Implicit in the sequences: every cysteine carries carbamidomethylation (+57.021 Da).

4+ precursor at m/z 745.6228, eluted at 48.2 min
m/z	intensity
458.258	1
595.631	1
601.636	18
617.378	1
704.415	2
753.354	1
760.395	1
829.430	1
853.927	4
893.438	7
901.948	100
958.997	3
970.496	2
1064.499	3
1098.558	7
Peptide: LSN(+0.98)GQEVTAYIPGEGHNLQEHSMVLVR
How sure: high
Alternatives: n/a
Modifications: deamidation on N3 | Elemental formula: C128H203N37O43S | Error: +2.2 ppm | Precursor neutral mass: 2978.462 Da | Residues the ladder does not order: L1-Y10, P12-E14, G15-L18, E20-H21, M23-R27
Fragment matches: 601.636 = y16^3; 617.378 = y5; 704.415 = y6; 760.395 = y13^2; 893.438 = y16-NH3^2; 901.948 = y16^2; 970.496 = y8; 1064.499 = b10; 1098.558 = y9

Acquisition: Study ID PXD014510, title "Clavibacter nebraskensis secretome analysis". The biological source of the sample is Clavibacter nebraskensis NCPPB 2581. Digestion: trypsin. Acquired on Q Exactive.